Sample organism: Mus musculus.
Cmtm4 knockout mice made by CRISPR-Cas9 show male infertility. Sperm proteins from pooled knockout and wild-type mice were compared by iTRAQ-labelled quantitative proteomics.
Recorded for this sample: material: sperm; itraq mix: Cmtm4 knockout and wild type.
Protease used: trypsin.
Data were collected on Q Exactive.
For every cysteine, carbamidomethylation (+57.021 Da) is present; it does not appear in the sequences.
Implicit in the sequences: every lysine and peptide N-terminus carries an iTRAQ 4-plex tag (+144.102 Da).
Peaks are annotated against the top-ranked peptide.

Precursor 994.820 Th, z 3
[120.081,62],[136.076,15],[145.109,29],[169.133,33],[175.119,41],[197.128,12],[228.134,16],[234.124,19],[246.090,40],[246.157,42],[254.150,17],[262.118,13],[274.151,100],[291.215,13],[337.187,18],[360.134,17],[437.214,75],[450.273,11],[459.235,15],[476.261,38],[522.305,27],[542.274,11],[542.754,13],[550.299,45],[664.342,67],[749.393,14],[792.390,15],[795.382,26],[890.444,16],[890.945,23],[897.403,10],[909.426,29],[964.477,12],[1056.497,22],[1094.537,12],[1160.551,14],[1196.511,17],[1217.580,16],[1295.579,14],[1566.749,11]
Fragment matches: 120.081 imm(F), 136.076 imm(Y), 145.109 whole tag, 169.133 internal-PV-CO, 175.119 y1, 197.128 internal-PV, 228.134 internal-LN, 234.124 internal-NF-CO, 246.090 internal-NM, 246.157 a1, 254.150 internal-PVG, 262.118 internal-NF, 274.151 b1, 360.134 internal-NMN, 437.214 b2, 459.235 y4-NH3, 476.261 y4, 522.305 a3, 542.754 y8^2+, 550.299 b3, 664.342 b4, 792.390 y6, 795.382 b5, 890.444 y15^2+, 890.945 y15^2+ 13C, 909.426 b6, 1056.497 b7, 1094.537 y18^2+, 1196.511 y9-NH3, 1295.579 y10-NH3, 1566.749 y13-NH3
Best hit: EYLNMNFFPVGTIVEYECRPGFR, 99%
Chemical formula: C134[13C]3H200N33[15N]O37S2
Protein: Complement decay-accelerating factor, GPI-anchored (Cd55, Q61475)
Residues: 112-134
Precursor neutral mass: 2981.438 Da